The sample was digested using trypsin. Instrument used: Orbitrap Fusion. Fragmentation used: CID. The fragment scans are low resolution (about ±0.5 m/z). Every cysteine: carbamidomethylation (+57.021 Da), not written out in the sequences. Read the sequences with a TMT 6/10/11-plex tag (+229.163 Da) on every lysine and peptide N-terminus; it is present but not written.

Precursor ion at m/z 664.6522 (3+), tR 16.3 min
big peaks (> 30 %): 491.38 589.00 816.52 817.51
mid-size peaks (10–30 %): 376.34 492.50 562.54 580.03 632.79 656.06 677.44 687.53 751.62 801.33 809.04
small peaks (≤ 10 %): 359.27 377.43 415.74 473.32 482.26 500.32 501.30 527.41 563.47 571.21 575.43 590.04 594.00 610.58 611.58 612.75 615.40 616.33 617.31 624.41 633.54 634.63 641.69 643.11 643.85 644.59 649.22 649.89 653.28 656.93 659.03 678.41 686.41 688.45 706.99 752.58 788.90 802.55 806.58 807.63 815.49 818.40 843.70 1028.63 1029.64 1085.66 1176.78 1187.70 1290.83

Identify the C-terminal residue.
Lysine (K)

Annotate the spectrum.
376.34: y1; 377.43: y1+i; 473.32: y2-H2O; 491.38: y2; 492.50: y2+i; 562.54: y3; 563.47: y3+i; 580.03: y9-H2O^2; 589.00: y9^2; 594.00: b9^2; 616.33: b3; 617.31: b3+i; 653.28: y10^2; 677.44: y4; 678.41: y4+i; 687.53: b4; 688.45: b4+i; 751.62: b12^2; 806.58: y5; 809.04: b13^2; 816.52: b5; 1028.63: b7; 1085.66: b8

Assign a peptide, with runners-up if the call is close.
{"EEQAEPDGTEDADK": "99%"}